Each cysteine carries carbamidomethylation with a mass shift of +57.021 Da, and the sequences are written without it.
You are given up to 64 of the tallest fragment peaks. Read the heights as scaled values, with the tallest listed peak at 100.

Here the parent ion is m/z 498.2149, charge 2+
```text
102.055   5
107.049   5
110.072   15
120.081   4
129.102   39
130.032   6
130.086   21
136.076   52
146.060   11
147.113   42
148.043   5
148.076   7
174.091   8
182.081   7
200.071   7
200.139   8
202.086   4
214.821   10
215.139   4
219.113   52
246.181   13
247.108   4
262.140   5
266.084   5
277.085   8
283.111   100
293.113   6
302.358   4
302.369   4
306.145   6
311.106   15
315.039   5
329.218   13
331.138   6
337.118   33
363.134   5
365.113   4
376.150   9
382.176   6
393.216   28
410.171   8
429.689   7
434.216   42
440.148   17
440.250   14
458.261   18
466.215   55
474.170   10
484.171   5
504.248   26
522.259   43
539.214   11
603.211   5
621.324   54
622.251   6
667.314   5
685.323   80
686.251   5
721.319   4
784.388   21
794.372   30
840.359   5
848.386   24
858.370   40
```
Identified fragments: 283.111 = a2 | 685.323 = y5 | 466.215 = precursor-64(2+) | 621.324 = y5-64 | 136.076 = imm. Y | 522.259 = y4 | 147.113 = y1 | 129.102 = y1-18 | 393.216 = y3 | 504.248 = y4-18 | 848.386 = y6 | 130.086 = y1-17 | 784.388 = y6-64 | 458.261 = y4-64 | 440.148 = int. YEM[+15.9949] | 311.106 = b2 | 246.181 = y2 | 329.218 = y3-64 | 539.214 = b4-64 | 474.170 = b3 | 376.150 = int. EM[+15.9949]V | 277.085 = int. EM[+15.9949] | 410.171 = b3-64 | 293.113 = int. YE | 686.251 = b5-64 | 102.055 = imm. E | 603.211 = b4 | 667.314 = y5-18 | 247.108 = b2-64
ID: M[+15.9949]YYEM[+15.9949]VK (99%)
Bond coverage: 6 of 6

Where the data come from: organism=Legionella pneumophila. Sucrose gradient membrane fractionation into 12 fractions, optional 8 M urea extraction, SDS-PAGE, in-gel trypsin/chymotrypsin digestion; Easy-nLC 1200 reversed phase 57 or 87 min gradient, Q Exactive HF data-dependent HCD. Digest: trypsin. Fragmented using HCD.